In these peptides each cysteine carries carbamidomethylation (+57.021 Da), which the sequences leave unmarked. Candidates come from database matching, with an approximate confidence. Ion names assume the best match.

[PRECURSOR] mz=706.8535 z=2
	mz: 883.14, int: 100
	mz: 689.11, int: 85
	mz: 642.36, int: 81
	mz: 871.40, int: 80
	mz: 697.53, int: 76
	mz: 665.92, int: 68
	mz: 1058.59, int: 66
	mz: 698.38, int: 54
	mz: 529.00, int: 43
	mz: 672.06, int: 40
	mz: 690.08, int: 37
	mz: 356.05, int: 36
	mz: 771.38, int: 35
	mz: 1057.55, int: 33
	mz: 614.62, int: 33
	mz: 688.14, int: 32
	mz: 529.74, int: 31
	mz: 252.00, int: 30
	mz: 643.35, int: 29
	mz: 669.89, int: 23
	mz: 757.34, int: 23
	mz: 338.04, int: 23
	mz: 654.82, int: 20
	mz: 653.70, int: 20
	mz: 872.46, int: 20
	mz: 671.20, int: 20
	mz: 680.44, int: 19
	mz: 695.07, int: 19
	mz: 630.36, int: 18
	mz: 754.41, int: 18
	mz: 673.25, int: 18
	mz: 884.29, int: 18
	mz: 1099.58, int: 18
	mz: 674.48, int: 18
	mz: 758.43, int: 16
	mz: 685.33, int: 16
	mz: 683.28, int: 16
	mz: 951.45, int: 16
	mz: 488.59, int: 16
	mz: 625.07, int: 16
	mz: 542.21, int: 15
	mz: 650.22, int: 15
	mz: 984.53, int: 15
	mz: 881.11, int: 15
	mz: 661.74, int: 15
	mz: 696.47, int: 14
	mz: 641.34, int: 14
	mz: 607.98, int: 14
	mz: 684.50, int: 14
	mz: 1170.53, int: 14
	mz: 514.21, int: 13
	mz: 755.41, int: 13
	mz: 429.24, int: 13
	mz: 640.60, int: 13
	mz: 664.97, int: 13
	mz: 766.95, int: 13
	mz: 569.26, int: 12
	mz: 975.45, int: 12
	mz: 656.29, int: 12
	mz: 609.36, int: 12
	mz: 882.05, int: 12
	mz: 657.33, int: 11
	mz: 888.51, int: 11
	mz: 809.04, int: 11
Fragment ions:
429.24,b4+
514.21,a5+
542.21,b5+
642.36,y5+
643.35,y5+ 13C
656.29,b6+
697.53,parent-H2O++
754.41,b7-NH3+
757.34,y6+
771.38,b7+
871.40,y7+
872.46,y7+ 13C
984.53,y8+
1099.58,y9+
Ranked matches: {"LAEDINDPEIQR": "very strong, 99%"}
Modified residues: none; Molecular formula: C59H97N17O23; Intensity explained: 26%; Bond coverage: 5 of 11

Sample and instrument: Proteolysis: trypsin. The data were collected using CID fragmentation. Fragment masses are of low resolution, good to about 0.5 m/z.